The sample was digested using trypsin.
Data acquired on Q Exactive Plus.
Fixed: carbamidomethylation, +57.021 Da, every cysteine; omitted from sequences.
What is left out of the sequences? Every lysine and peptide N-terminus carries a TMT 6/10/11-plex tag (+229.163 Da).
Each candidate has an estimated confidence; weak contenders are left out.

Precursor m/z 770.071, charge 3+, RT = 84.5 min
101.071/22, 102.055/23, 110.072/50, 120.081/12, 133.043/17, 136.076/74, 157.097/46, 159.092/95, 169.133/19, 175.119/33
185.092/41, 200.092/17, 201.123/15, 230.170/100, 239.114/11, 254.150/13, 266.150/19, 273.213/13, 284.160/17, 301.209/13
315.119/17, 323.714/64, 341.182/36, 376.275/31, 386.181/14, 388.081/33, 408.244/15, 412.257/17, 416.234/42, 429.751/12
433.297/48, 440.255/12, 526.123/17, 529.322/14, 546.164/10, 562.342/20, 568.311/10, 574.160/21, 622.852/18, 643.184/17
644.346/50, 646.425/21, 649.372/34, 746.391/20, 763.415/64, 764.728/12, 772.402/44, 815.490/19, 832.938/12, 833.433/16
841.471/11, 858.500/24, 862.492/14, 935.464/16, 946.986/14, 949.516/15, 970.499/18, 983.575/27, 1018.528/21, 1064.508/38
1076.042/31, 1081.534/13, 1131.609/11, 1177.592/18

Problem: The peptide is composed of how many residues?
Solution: The peptide has 15 residues.

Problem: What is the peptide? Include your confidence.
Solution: {"ADLDQYELLCPDNKR": "99%"}

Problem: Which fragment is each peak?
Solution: 175.119 = y1; 646.425 = y3; 323.714 = y3²⁺; 858.500 = y5; 429.751 = y5²⁺; 1018.528 = y6; 1131.609 = y7; 622.852 = y8²⁺; 832.938 = y11²⁺; 946.986 = y13²⁺; 301.209 = b1; 416.234 = b2; 529.322 = b3; 644.346 = b4; 772.402 = b5; 935.464 = b6; 1064.508 = b7; 1177.592 = b8; 841.471 = y5-NH3; 273.213 = a1; 101.071 = immonium Q; 102.055 = immonium E; 133.043 = immonium C(cam); 136.076 = immonium Y; 230.170 = intact tag; 833.433 = y11²⁺+i

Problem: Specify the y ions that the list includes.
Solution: y1, y3, y5, y6, y7, y8, y11 and y13.

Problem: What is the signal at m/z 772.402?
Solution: m/z 772.402: b5, the first 5 residues (ADLDQ), charge 1+.

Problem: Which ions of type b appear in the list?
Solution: b1, b2, b3, b4, b5, b6, b7 and b8.

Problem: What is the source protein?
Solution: Serotransferrin (INHCA, A0A8C0TKF4), residues 291 to 305 (shared; other genes: 1).